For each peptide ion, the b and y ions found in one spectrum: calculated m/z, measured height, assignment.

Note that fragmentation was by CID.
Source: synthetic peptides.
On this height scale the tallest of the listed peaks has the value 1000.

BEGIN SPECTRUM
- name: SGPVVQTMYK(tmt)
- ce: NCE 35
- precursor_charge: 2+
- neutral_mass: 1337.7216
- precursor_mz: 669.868
m/z (Th)  int  annotation
242.114  50  b3
341.182  140  b4
376.276  490  y1
440.250  420  b5
499.781  20  y6++
539.339  1000  y2
549.315  10  y7++
568.309  240  b6
597.841  460  y8++
626.352  60  y9++
771.427  520  y4
800.397  380  b8
899.486  830  y5
963.460  180  b9
998.554  310  y6
1097.623  20  y7
END SPECTRUM

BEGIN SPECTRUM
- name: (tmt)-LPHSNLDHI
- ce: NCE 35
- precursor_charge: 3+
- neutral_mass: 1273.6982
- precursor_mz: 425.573
m/z (Th)  int  annotation
132.102  67  y1
249.140  11  y4++
269.161  111  y2
289.187  544  b3++
306.161  22  y5++
332.703  233  b4++
343.254  222  b1
349.677  33  y6++
384.188  78  y3
389.724  133  b5++
440.307  267  b2
446.266  89  b6++
466.733  33  y8++
497.272  78  y4
503.780  1000  b7++
572.309  933  b8++
577.366  100  b3
611.315  144  y5
664.398  22  b4
698.347  411  y6
891.525  11  b6
1006.552  78  b7
END SPECTRUM

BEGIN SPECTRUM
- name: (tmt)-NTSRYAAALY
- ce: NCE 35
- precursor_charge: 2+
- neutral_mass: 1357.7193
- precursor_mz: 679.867
m/z (Th)  int  annotation
295.165  40  y2
344.213  60  b1
426.232  20  b5++
437.239  20  y4
445.261  20  b2
461.751  60  b6++
497.269  140  b7++
532.293  40  b3
532.788  710  b8++
589.330  1000  b9++
688.394  20  b4
827.441  10  y7
914.473  50  y8
922.494  20  b6
993.531  50  b7
1015.521  60  y9
1064.569  160  b8
1177.653  40  b9
END SPECTRUM

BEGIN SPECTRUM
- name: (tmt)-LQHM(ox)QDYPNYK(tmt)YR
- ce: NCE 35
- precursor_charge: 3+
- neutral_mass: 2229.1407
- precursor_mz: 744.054
m/z (Th)  int  annotation
471.313  30  b2
499.750  30  b6++
535.303  61  y6++
608.372  121  b3
616.835  1000  y7++
998.493  273  b6
1069.599  30  y6
END SPECTRUM

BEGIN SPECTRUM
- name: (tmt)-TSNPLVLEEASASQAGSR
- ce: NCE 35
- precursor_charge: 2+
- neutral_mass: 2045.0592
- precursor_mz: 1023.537
m/z (Th)  int  annotation
331.218  80  b1
390.210  70  y4
418.250  140  b2
518.268  20  y5
532.293  550  b3
605.300  120  y6
629.346  190  b4
676.337  130  y7
742.430  580  b5
757.894  20  y15++
763.369  200  y8
814.916  20  y16++
834.406  450  y9
841.498  780  b6
954.582  390  b7
963.449  490  y10
1083.625  320  b8
1092.492  480  y11
1205.576  1000  y12
1212.667  330  b9
1283.704  170  b10
1304.644  430  y13
1370.736  80  b11
1417.728  90  y14
1441.774  80  b12
1514.781  980  y15
1528.806  40  b13
1628.824  160  y16
1656.864  40  b14
1715.856  200  y17
1727.901  30  b15
1871.955  60  b17
END SPECTRUM

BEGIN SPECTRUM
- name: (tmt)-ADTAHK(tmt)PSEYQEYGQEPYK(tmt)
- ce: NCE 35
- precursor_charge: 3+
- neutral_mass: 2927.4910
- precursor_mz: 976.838
m/z (Th)  int  annotation
301.207  30  b1
318.700  10  y3++
376.276  210  y1
416.234  300  b2
517.282  80  b3
539.339  60  y2
541.822  580  b6++
588.319  130  b4
590.348  60  b7++
633.864  40  b8++
636.392  980  y3
685.843  20  y9++
698.385  330  b9++
725.378  170  b5
765.434  210  y4
767.375  40  y10++
779.917  230  b10++
831.896  20  y11++
843.946  100  b11++
875.412  40  y12++
893.493  90  y5
908.468  610  b12++
923.938  800  y13++
950.514  420  y6
989.999  290  b13++
1018.510  200  b14++
1082.636  680  b6
1102.567  70  y14++
1113.578  280  y7
1147.061  1000  b16++
1171.097  130  y15++
1179.689  10  b7
1195.587  30  b17++
1206.615  60  y16++
1242.620  100  y8
1257.139  30  y17++
1314.653  60  y18++
1370.679  60  y9
1395.763  20  b9
1533.742  70  y10
1749.817  30  y12
1815.928  10  b12
1846.870  90  y13
END SPECTRUM